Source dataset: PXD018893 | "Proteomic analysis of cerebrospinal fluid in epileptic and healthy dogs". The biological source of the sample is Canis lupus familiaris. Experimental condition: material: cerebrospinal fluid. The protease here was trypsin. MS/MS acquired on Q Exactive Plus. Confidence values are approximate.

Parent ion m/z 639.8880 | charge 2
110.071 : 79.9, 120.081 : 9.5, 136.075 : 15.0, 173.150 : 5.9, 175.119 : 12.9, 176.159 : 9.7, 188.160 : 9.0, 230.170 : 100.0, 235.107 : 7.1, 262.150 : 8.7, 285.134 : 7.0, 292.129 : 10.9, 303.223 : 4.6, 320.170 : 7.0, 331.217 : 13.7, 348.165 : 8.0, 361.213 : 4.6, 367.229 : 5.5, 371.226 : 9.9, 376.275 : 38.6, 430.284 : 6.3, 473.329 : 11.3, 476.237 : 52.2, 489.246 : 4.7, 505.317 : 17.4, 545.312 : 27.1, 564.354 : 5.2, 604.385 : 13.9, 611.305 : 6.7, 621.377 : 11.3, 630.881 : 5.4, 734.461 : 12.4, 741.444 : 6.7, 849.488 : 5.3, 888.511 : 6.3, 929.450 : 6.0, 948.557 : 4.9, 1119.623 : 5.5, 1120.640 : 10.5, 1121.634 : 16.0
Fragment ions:
* 230.170 = cleaved tag
* 376.275 = y1
* 545.312 = b3
* 331.217 = b1
* 734.461 = y5
* 621.377 = y4
* 430.284 = b2
* 630.881 = p-H2O 2+
* 849.488 = y6
* 564.354 = y3
* 948.557 = y7
* 303.223 = a1
Candidate: [TMT6plex]-TVDIGSTK[TMT6plex] [99%]
PTMs: a TMT 6/10/11-plex tag on the N-terminus and a TMT 6/10/11-plex tag on K8
Molecular formula: C50[13C]8H101N11[15N]2O18
Backbone bonds with an ion: 6 of 7
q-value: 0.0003
Order taken from the database: S6-T7